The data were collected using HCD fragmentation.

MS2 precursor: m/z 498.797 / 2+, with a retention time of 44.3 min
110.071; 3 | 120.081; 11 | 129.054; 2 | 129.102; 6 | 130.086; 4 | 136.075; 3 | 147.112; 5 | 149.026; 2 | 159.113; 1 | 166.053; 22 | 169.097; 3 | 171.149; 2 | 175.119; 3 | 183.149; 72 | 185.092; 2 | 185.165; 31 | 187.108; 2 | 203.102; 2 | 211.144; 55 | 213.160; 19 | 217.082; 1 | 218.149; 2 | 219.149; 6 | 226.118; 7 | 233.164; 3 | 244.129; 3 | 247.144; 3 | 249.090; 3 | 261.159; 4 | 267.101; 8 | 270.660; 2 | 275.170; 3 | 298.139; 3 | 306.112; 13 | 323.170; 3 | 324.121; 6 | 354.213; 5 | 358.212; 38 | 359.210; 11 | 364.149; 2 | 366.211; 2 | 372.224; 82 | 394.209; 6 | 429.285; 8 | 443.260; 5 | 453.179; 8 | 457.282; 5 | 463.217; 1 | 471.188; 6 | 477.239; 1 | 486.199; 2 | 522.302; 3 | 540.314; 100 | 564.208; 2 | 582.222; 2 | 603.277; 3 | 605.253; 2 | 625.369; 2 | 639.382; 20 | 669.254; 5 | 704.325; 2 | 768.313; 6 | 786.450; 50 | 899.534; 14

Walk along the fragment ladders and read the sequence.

The precursor at m/z 498.797 with charge 2+ has a neutral mass of 995.579 Da.

y ions: C-terminus first, starting mass water plus a proton (19.018):
y1 147.112: +128.094 = K
y2 218.149: +71.037 = A
y3 275.170: +57.021 = G
y4 372.224: +97.054 = P
y5 443.260: +71.036 = A
y6 540.314: +97.054 = P
y7 639.382: +99.068 = V
y8 786.450: +147.068 = F
y9 899.534: +113.084 = L/I
How far from the last y ion to MH+? 97.05 = P

b series, read from the N-terminus, beginning at a proton (1.007):
b2 211.144: +210.137 = tentatively L/I + P, order unknown
b3 358.212: +147.068 = F
b4 457.282: +99.070 = V
b6 625.369: +168.087 = tentatively A + P, order unknown

The match is the peptide PLFVPAPGAK. Its calculated mass is 995.580 Da. The steps do not tell L from I, so the letters chosen there are not shown by the ladders.

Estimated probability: 0.99
Fragment ions:
mz,ion
540.314,y6
372.224,y4
183.149,a2
211.144,b2
786.450,y8
358.212,b3
639.382,y7
899.534,y9
120.081,F immonium
429.285,a4
226.118,int(APG)
219.149,int(FV-CO)
394.209,int(PAPGA)
129.102,y1-H2O
457.282,b4
443.260,y5
354.213,y4-H2O
147.112,y1
261.159,int(LF)
130.086,y1-NH3
233.164,int(LF-CO)
323.170,int(PAPG)
275.170,y3
169.097,int(PA)
247.144,int(FV)
218.149,y2
270.660,y6 2+
625.369,b6